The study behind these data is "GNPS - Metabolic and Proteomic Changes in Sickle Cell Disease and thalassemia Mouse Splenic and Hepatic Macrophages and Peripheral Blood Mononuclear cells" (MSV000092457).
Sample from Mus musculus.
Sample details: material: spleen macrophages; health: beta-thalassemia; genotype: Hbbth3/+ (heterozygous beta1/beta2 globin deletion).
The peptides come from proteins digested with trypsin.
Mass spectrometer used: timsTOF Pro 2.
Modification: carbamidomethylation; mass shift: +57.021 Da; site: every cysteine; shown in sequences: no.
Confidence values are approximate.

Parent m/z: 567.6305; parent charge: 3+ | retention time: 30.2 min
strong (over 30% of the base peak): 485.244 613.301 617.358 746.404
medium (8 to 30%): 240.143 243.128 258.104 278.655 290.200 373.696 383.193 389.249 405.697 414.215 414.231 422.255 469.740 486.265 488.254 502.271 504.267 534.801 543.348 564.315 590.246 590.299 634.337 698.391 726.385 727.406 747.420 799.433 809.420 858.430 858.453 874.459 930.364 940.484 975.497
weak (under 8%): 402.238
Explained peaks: y3 (389.25), y4 (504.27), y5 (617.36), y6 (746.40), y7 (874.46), y8 (975.50), y8(2+) (488.25), b4 (485.24), b4(2+) (243.13), b5 (613.30), b6 (726.39), b7(2+) (414.22), y4-18 (486.27), b7-18 (809.42), b8-17(2+) (469.74), b10-18(2+) (590.30), a6 (698.39)
Possible peptides:
  NRVDQLTQELDTLR (99%)
Modifications: none; Neutral mass: 1699.870 Da; Residues the ladder does not order: N1-D4, T12-R14